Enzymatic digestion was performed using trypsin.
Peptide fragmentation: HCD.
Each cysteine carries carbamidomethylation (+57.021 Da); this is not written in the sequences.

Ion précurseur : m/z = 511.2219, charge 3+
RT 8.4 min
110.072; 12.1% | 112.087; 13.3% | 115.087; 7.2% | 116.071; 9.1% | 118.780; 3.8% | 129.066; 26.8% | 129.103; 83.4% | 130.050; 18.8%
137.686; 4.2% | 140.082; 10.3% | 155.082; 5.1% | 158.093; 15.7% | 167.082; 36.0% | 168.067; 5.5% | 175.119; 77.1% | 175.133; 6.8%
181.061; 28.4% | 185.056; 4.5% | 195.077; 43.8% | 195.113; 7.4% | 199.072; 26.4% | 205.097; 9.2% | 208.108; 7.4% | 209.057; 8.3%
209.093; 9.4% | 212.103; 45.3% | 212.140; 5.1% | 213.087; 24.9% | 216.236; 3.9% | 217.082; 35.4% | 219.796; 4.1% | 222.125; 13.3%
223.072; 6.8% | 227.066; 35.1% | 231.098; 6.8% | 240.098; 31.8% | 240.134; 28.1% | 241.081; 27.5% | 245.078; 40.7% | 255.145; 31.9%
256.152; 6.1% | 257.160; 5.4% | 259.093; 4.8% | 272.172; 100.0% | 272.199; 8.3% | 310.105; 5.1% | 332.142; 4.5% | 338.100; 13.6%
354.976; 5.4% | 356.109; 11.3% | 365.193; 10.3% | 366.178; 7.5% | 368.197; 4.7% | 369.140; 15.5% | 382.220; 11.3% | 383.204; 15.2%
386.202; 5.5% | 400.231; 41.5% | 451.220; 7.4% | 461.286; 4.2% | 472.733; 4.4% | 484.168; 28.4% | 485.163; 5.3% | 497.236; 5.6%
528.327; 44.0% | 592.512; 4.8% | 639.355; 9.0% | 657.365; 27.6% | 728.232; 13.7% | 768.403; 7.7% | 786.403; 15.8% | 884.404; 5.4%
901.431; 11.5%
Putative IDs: {"QEEDEDEEKQPR": "very strong, 99%"}
Modified residues: none
Elemental formula: C60H94N18O29
Precursor mass error: +0.3 ppm
Explained intensity: 54%
Cleavages seen: 7 of 11
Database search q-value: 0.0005
Measured neutral mass: 1530.644 Da
Order not shown by the fragments: Q1-E5
Fragment ions:
112.09  imm R-NH3
158.09  y1-NH3
175.12  y1
217.08  internal ED-CO
227.07  internal ED-H2O
231.10  internal EE-CO
240.10  b2-H2O
241.08  b2-NH3
245.08  internal ED
255.15  y2-NH3
256.15  y4-NH3²⁺
257.16  internal KQ
259.09  internal EE
272.17  y2
369.14  b3-H2O
382.22  y3-H2O
383.20  y3-NH3
386.20  internal EKQ
400.23  y3
451.22  y7²⁺
484.17  b4-H2O
528.33  y4
639.36  y5-H2O
657.37  y5
728.23  b6-H2O
768.40  y6-H2O
786.40  y6
884.40  y7-NH3
901.43  y7